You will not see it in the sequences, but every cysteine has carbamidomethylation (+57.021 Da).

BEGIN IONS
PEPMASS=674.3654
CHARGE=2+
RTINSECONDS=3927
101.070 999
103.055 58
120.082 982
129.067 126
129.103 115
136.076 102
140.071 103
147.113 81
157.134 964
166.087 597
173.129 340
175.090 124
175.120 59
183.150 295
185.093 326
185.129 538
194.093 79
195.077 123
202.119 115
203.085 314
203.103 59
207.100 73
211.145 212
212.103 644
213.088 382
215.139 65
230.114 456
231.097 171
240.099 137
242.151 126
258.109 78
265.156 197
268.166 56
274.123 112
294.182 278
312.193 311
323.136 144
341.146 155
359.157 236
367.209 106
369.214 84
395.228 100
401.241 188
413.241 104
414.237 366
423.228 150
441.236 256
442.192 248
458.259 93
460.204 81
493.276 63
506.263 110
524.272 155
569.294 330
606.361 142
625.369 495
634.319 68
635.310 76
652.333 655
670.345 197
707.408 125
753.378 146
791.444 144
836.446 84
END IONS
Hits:
1. ALQTPITEQTVF: 0.90
PTMs: none
Chemical formula: C61H98N14O20
Theoretical neutral mass: 1346.7082 Da
Error: +6.0 ppm
Share of listed intensity explained: 47%
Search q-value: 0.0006
Order taken from the database: A1-L2, Q3-T4, P5-T10
Peak labels: 101.070 imm. Q; 120.082 imm. F; 157.134 a2; 166.087 y1; 185.129 b2; 414.237 b4; 569.294 int PITEQ; 312.193 int TPI; 294.182 int TPI-H2O; 441.236 int PITE; 359.157 int TEQ; 265.156 y2; 670.345 int PITEQT; 341.146 int TEQ-H2O; 606.361 b6-H2O; 707.408 b7-H2O; 413.241 int TPIT; 836.446 b8-H2O; 460.204 int TEQT; 493.276 b5-H2O

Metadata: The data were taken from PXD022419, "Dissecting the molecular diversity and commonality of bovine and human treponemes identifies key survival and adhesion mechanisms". Sample conditions: organism: Treponema sp. T19; material: cell pellet. The digesting enzyme was trypsin. Spectra from Q Exactive.